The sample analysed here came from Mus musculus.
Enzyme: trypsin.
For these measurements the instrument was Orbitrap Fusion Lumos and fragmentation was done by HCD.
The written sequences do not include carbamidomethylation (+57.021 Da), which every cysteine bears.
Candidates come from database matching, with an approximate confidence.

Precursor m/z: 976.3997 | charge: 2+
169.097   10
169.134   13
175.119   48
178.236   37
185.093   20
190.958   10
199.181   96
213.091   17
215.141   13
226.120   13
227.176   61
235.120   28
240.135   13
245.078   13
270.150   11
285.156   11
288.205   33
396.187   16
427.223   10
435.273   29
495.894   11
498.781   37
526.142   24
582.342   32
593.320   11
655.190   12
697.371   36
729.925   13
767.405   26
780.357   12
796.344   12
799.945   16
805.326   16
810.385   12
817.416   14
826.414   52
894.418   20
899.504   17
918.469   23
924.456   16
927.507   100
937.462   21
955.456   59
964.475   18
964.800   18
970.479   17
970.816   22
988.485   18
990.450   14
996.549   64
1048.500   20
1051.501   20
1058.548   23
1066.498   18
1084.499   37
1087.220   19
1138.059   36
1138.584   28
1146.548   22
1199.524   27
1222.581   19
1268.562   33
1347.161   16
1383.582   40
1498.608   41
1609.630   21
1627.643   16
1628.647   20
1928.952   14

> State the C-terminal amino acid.
Arginine, i.e. R.

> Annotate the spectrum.
175.119 → y1
288.205 → y2
435.273 → y3
582.342 → y4
697.371 → y5
826.414 → y6
955.456 → y7
1084.499 → y8
1199.524 → y9
227.176 → b2
1066.498 → y8-H2O
1383.582 → y11-H3PO4
1498.608 → y12-H3PO4
1627.643 → y13-H3PO4
199.181 → a2
1628.647 → y13-H3PO4 isotope

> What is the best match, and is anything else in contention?
LLEDDS(ph)DEEEDFFLR - near certain